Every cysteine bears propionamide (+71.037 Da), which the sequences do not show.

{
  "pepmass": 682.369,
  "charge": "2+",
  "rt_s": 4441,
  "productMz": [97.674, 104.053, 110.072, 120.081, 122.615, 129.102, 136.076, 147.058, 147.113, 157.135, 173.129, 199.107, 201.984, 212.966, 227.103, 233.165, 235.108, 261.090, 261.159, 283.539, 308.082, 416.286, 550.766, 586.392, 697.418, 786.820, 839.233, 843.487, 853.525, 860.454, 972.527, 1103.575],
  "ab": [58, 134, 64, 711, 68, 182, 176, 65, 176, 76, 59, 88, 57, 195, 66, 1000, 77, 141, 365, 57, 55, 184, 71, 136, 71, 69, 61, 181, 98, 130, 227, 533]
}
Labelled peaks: y1 +K (147.113) | y4 +GLV (416.286) | y6 +GL (586.392) | y8 +EQ (843.487) | y9 +E (972.527) | y10 +M (1103.575) | b2 +FI (261.159) | y1-18 (129.102) | y7-17 (697.418) | a2 (233.165) | int(ME) (261.090) | Imm-M (104.053) | Imm-F (120.081)
Suggested sequence: FIMEEQGLGLVK
Probability correct: 99%
Modifications: none
Formula: C62H102N14O18S
Share of listed intensity explained: 72%
Protein match: Aspartate--tRNA ligase, mitochondrial (DARS2, A6QPU5)
Residues: 414-425
Species: Bos taurus
Measured neutral mass: 1362.723 Da

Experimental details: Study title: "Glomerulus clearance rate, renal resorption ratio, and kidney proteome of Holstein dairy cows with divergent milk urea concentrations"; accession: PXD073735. This one is from Bos taurus. The sample: strain: German Holstein; material: kidney cortex and medulla; medium: total mixed ration, 15% crude protein. The enzyme used for digestion was trypsin. For these measurements the instrument was Q Exactive HF.